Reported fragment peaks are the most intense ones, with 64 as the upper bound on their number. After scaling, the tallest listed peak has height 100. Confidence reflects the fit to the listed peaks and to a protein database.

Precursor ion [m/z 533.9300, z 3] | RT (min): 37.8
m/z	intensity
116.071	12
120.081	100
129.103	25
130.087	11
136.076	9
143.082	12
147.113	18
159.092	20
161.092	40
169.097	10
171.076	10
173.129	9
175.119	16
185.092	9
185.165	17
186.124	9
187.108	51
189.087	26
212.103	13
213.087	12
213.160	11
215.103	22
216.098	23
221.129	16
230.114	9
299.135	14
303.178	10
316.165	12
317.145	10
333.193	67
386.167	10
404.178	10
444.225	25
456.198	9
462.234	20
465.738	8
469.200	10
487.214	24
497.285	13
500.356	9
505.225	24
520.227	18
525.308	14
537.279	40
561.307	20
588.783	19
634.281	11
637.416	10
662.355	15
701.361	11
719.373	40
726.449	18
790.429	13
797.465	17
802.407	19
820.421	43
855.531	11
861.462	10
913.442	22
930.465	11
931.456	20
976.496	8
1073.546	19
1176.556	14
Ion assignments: y1 +K (147.113); y2 +W (333.193); y3 +E (462.234); y4 +V (561.307); y5 +T (662.355); y6 +G (719.373); y7 +T (820.421); b2 +TS (189.087); b4 +SQ (404.178); b5 +T (505.225); y1-H2O (129.103); y1-NH3 (130.087); y2-NH3 (316.165); y3-H2O (444.225); y6-H2O (701.361); y7-H2O (802.407); y8-H2O (930.465); y8-NH3 (931.456); y8-H2O^2 (465.738); b2-H2O (171.076); b4-H2O (386.167); b5-H2O (487.214); b6-H2O (634.281); a2 (161.092); int(QT-H2O) (212.103); int(SQ) (216.098); int(QT) (230.114); int(SQT-H2O) (299.135); int(SQT) (317.145); immonium F (120.081); immonium W (159.092)
Sequence: TSSQTFQTGTVEWK
How sure: confident, 98%
Formula: C70H106N18O25 | Precursor mass error: +6.6 ppm | Share of listed intensity explained: 59% | Bond coverage: 10 of 13 | From protein: Peptide-N(4)-(N-acetyl-beta-glucosaminyl)asparagine amidase (NGLY1, Q96IV0) | Residues: 571-584 | Organism: Homo sapiens | Order not shown by the fragments: T1-S2, S3-Q4, F6-Q7

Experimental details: The sample material stems from Homo sapiens. Digestion: trypsin. Peptide fragmentation: HCD.